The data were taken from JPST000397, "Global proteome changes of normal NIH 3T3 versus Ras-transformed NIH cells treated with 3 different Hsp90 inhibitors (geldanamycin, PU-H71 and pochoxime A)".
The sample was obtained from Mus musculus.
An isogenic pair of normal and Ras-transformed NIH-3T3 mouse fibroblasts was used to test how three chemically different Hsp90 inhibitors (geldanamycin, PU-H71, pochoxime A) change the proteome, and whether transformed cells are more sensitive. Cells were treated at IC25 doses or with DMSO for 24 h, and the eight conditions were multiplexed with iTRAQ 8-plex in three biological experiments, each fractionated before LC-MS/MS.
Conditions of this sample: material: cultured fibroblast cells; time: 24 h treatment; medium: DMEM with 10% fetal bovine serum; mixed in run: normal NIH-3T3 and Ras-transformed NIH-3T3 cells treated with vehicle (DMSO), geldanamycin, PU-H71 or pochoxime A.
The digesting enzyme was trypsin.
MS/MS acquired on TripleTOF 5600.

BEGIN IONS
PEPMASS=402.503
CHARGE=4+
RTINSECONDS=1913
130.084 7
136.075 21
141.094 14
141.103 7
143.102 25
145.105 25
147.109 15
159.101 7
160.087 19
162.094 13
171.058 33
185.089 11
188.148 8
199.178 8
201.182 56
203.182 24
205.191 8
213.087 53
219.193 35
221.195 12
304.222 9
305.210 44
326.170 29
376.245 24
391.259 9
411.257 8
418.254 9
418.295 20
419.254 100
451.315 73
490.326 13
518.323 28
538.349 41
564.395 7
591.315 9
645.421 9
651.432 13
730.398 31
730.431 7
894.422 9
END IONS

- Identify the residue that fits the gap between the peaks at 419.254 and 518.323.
  The spacing of 99.069 matches valine (V), whose residue mass is 99.068.

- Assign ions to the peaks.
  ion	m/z
cleaved tag	305.210
PDI internal	326.170
a1	391.259
b1	419.254
y1	451.315
a2	490.326
b2	518.323
y2	538.349
y3	651.432
b4	730.398

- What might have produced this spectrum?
  (+304.21)-NVPDIIISK(+304.21), probability 0.99

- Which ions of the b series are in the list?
  b1, b2 and b4.

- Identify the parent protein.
  Prolactin-2C2 (Prl2c2, P04095), residues 136 to 144; it is shared, with other genes numbering 2.

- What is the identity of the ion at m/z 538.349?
  The ion y2 gives the peak at m/z 538.349; it corresponds to the last 2 residues (SK), charge 1+.